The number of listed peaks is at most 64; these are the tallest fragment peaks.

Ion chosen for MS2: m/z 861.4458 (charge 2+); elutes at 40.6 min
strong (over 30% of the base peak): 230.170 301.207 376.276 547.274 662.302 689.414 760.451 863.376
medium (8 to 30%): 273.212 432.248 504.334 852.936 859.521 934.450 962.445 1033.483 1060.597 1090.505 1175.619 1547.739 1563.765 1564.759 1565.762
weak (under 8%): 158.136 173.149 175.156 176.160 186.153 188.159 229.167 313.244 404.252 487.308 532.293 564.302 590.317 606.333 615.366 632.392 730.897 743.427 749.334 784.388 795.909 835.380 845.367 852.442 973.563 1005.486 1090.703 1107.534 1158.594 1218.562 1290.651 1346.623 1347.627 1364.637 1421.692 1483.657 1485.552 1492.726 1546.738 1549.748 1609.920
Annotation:
- y1, 376.276
- y2, 504.334
- y3, 632.392
- y4, 689.414
- y5, 760.451
- y6, 859.521
- y7, 973.563
- y8, 1060.597
- y9, 1175.619
- y10, 1290.651
- y11, 1421.692
- b1, 301.207
- b2, 432.248
- b3, 547.274
- b4, 662.302
- b5, 749.334
- b6, 863.376
- b7, 962.445
- b8, 1033.483
- b9, 1090.505
- b10, 1218.562
- b11, 1346.623
- y2-NH3, 487.308
- y3-NH3, 615.366
- y5-NH3, 743.427
- y9-NH3, 1158.594
- b6-H2O, 845.367
- a1, 273.212
- a2, 404.252
- a6, 835.380
- a7, 934.450
- a8, 1005.486
- p-H2O^2, 852.442
- p-NH3^2, 852.936
- whole tag, 230.170
- b11 13C, 1347.627
Potential peptides: {"(tmt)-AMDDSNVAGQQK(tmt)": 0.99}
PTMs: a TMT 6/10/11-plex tag on the N-terminus and a TMT 6/10/11-plex tag on K12; Mass error: -2.9 ppm; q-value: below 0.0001; From protein: Carnitine O-acetyltransferase (CRAT, A0A9L0RUL7); Protein positions: 481-492; Protein's organism: Equus caballus; Observed mass: 1720.877 Da

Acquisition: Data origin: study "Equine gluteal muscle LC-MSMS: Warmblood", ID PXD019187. Source species: Equus caballus. Experimental condition: strain: Warmblood; material: gluteus medius muscle; mixed groups: myofibrillar myopathy and control horses in one TMT10 set; extract: RIPA buffer protein extract, tryptic peptides. The peptides come from proteins digested with trypsin. Spectra from Q Exactive HF.